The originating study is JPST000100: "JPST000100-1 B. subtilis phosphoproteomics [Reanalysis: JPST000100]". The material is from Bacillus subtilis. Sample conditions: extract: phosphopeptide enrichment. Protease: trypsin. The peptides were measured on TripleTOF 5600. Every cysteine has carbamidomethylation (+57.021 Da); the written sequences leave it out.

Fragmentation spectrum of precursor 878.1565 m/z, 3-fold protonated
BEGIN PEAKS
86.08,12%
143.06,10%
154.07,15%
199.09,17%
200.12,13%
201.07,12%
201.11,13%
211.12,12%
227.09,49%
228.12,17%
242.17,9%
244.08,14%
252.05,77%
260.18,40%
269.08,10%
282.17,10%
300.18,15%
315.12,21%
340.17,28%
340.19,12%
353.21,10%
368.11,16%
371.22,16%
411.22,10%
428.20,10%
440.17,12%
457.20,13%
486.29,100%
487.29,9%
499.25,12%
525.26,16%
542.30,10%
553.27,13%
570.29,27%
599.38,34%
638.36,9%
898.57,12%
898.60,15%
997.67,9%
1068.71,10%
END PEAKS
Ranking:
  TENGLLLDRPIIEQFRNSFELK - 0.40
  other - 0.60
Peak annotations: no ion series assigned